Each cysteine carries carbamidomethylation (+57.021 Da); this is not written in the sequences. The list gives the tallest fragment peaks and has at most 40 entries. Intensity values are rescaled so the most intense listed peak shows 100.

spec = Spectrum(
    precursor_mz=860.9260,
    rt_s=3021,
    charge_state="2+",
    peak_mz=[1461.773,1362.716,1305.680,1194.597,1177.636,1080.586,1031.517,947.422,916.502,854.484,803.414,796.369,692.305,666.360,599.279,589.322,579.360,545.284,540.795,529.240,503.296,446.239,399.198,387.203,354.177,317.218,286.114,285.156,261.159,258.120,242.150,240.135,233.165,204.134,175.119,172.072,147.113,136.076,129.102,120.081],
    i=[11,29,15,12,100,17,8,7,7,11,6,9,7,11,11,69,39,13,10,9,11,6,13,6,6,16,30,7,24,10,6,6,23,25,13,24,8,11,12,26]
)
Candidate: NGNLQYDLHYWLGK 99%
Chemical formula: C80H113N21O22 | Calculated mass: 1719.8369 Da | Mass error: +0.3 ppm | Backbone bonds with an ion: 11 of 13
Assigned peaks: [(147.113, "y1"), (204.134, "y2"), (317.218, "y3"), (503.296, "y4"), (666.360, "y5"), (803.414, "y6"), (916.502, "y7"), (1194.597, "y9"), (172.072, "b2"), (286.114, "b3"), (399.198, "b4"), (129.102, "y1-H2O"), (258.120, "a3"), (285.156, "int. GNL"), (529.240, "int. YDLH"), (136.076, "Y immonium")]
Further peaks fit a co-eluting peptide: LFVGGAPPEFQPPPLR [z=2] - y1 175.119, b2 261.159, y5 579.360, y7 854.484, y9 1080.586, y10 1177.636, y13 1362.716

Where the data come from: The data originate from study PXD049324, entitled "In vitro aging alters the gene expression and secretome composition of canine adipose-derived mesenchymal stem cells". Sample from Canis lupus familiaris. The proteins underwent trypsin digestion. Mass spectrometer used: Q Exactive Plus.